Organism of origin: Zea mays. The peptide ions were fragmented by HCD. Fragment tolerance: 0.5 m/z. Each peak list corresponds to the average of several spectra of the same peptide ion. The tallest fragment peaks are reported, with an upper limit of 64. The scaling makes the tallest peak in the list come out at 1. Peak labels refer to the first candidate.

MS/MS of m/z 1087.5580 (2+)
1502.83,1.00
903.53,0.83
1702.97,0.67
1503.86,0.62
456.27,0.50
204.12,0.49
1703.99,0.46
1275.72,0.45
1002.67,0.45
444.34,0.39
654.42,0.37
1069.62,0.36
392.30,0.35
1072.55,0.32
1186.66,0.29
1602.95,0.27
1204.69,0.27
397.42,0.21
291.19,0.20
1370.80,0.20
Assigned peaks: {"y2": 204.12, "y3": 291.19, "y4": 392.30, "a5": 444.34, "b7-18": 654.42, "y8": 903.53, "y9": 1002.67, "y11-17": 1186.66, "y13-17": 1370.80, "y14": 1502.83, "y14 13C": 1503.86, "y16": 1702.97, "y16 13C": 1703.99}
Best match: TGDVVTVDLANSVFINHTSGK, 90%
Molecular formula: C94H152N26O33; Calculated monoisotopic mass: 2173.1015 Da; Explained intensity: 73%; Bond coverage: 7 of 20; Residues whose order the peaks leave open: T1-V5, T6-V7, D8-S12, F14-H17, G20-K21